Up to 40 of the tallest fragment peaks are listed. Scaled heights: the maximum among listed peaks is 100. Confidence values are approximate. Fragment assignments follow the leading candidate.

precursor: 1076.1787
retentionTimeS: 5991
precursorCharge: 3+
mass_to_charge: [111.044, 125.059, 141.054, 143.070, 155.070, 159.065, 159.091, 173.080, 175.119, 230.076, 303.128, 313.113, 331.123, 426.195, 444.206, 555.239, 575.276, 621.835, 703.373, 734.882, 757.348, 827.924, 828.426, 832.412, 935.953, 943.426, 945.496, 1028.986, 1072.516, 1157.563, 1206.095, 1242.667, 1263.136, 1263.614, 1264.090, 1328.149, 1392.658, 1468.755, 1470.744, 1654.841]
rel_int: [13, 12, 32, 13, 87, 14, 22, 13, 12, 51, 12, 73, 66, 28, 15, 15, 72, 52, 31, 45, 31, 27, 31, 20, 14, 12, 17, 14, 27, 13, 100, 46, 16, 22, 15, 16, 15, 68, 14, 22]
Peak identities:
  175.119 y1 +R
  575.276 y5
  703.373 y6 +K
  832.412 y7 +E
  945.496 y8 +L
  1242.667 y11 +PSL
  621.835 y11++
  1468.755 y13 +PE
  734.882 y13++
  1654.841 y14 +W
  827.924 y14++
  935.953 y16++ +TD
  1028.986 y17++ +W
  1072.516 y18++ +S
  1157.563 y20++ +GL
  1206.095 y21++ +P
  230.076 b2 +DN
  331.123 b3 +T
  444.206 b4 +L
  313.113 b3-H2O
  426.195 b4-H2O
  555.239 b5-H2O
  303.128 a3
  159.091 imm W
  828.426 y14++ M+1
Sequence: DNTLEENPGLSWTDWPEPSLLEKPESSR
Confidence: confident, 99%
Mass error: +1.3 ppm | Intensity explained: 73% | Cleavages seen: 16 of 27 | Protein: E3 ubiquitin-protein ligase PHF7 (PHF7, Q9BWX1) | Taxon: Homo sapiens | Precursor neutral mass: 3225.514 Da

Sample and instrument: The sample comes from Homo sapiens. The sample: material: ejaculated spermatozoa. Proteins were proteolysed with trypsin. Ion dissociation was performed by HCD.